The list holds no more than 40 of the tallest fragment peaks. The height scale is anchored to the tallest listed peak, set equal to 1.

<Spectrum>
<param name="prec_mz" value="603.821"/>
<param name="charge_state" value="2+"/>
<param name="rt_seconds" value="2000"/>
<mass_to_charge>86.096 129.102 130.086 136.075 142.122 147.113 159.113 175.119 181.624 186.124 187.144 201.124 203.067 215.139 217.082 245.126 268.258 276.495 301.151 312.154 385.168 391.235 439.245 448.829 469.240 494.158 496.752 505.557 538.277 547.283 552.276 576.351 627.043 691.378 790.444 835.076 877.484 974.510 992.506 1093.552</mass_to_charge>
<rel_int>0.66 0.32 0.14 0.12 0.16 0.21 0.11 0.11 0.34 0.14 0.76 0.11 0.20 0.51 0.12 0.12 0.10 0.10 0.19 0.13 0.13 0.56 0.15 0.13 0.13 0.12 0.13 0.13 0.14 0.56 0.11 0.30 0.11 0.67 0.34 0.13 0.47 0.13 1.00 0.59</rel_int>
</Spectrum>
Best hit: ITDSVDGKPFK
Confidence: almost certain
PTMs: none | Monoisotopic mass: 1205.6292 Da | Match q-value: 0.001 | Residues the ladder does not order: G7-K8, P9-F10
Fragment assignments:
- 992.506: y9
- 187.144: a2
- 691.378: y6
- 86.096: immonium L/I
- 1093.552: y10
- 547.283: y10^2
- 391.235: y3
- 215.139: b2
- 877.484: y8
- 790.444: y7
- 129.102: y1-H2O
- 576.351: y5
- 147.113: y1
- 203.067: DS internal
- 301.151: DGK internal
- 439.245: y8^2
- 186.124: GK internal
- 538.277: y10-H2O^2
- 130.086: y1-NH3
- 312.154: b3-H2O
- 496.752: y9^2
- 245.126: PF internal
- 217.082: TD internal

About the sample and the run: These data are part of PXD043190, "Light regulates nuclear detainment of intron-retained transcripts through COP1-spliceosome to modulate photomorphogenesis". The material is from Arabidopsis thaliana. Enzyme used for proteolysis: trypsin. Instrument: Orbitrap Fusion; fragmentation: HCD.